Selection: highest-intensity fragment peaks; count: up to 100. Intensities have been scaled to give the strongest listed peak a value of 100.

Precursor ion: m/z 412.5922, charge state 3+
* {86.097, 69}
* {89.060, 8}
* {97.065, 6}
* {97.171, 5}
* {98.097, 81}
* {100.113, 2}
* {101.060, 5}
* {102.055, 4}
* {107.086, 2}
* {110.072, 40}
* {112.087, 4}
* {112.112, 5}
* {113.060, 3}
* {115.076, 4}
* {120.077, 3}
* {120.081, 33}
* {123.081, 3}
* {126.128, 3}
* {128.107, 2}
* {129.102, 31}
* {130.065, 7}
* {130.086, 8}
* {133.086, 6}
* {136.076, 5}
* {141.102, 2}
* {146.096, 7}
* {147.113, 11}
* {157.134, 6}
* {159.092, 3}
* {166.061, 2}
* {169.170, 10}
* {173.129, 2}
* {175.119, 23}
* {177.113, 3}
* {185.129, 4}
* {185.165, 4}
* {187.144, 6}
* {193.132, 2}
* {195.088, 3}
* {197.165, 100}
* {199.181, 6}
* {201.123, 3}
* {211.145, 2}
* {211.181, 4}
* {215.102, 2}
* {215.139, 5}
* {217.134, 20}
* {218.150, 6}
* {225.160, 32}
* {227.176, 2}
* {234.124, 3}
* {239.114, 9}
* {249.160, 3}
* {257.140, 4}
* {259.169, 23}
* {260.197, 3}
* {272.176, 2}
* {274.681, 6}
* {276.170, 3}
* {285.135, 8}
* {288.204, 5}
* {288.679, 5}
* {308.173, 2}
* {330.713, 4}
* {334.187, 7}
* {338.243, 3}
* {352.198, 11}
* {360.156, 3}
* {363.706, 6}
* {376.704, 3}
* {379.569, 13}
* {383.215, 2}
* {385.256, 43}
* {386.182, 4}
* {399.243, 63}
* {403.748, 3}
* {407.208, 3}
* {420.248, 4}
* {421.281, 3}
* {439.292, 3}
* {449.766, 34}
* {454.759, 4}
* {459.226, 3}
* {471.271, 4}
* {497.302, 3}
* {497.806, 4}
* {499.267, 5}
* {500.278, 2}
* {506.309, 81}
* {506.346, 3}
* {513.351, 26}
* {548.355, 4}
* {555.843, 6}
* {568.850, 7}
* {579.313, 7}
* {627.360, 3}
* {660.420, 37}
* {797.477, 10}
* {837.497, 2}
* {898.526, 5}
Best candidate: [Delta:H(2)C(2)]-VVITHFKPIR - medium
Explained peaks: 175.119 (y1); 288.204 (y2); 385.256 (y3); 193.132 (y3^2); 513.351 (y4); 660.420 (y5); 330.713 (y5^2); 797.477 (y6); 399.243 (y6^2); 898.526 (y7); 449.766 (y7^2); 506.309 (y8^2); 555.843 (y9^2); 225.160 (b2); 338.243 (b3); 439.292 (b4); 288.679 (b5^2); 497.302 (y8-H2O^2); 421.281 (b4-H2O); 98.097 (a1); 197.165 (a2); 187.144 (internal IT-CO); 211.145 (internal PI); 215.139 (internal IT); 239.114 (internal TH); 257.140 (internal HF-CO); 276.170 (internal FK); 285.135 (internal HF); 334.187 (internal ITH-H2O); 352.198 (internal ITH); 386.182 (internal THF); 499.267 (internal ITHF); 86.097 (immonium L/I); 110.072 (immonium H); 112.087 (immonium R-NH3); 120.081 (immonium F); 497.806 (y8-H2O^2 iso1)

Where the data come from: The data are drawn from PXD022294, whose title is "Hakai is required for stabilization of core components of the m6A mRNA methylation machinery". The origin of the sample is Drosophila melanogaster. Sample conditions: strain: S2R+; material: cells; genotype: control knockdown (lacZ dsRNA). Protease: trypsin. Instrument and fragmentation method: Q Exactive Plus, HCD.